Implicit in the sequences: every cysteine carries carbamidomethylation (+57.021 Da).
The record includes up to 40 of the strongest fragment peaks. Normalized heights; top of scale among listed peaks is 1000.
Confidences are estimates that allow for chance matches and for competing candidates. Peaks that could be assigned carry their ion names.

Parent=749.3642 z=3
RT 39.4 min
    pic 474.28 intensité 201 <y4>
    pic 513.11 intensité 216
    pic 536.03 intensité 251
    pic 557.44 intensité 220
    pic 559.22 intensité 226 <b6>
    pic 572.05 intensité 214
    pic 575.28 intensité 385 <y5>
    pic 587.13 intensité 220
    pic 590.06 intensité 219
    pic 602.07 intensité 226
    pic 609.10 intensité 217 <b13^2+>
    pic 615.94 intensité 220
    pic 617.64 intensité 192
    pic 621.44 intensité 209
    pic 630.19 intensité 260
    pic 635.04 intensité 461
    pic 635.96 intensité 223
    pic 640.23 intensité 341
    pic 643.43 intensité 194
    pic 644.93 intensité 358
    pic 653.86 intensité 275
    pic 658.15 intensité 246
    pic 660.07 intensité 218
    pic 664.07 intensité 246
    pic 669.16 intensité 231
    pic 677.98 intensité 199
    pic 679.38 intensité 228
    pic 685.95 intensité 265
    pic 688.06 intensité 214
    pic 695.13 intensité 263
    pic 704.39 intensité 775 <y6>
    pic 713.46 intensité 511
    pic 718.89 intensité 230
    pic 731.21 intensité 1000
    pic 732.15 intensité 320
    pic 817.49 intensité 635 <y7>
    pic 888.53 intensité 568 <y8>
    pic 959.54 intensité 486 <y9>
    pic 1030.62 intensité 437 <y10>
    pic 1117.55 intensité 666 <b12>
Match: TAGVDDVTAGDDVAAALETAVER
ID confidence: 90%
PTMs: none | Theoretical neutral mass: 2245.0710 Da | Intensity explained: 35% | Bond coverage: 9 of 22 | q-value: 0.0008 | Stretches of unproven order: T1-D6, V7-D12, A20-R23

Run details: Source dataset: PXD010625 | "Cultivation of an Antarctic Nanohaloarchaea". The sample: run type: fraction series; organism: Candidatus Nanohaloarchaeum antarcticus with Halorubrum lacusprofundi (enrichment co-culture); material: cells (whole cell protein extract); extract: SDS-PAGE gel slice, in-gel trypsin digest; fraction: gel slice 175-315 kDa. The peptides result from digestion with trypsin. Instrument of acquisition: Orbitrap Fusion Lumos. Low-resolution MS/MS; allow 0.5 m/z on fragment masses.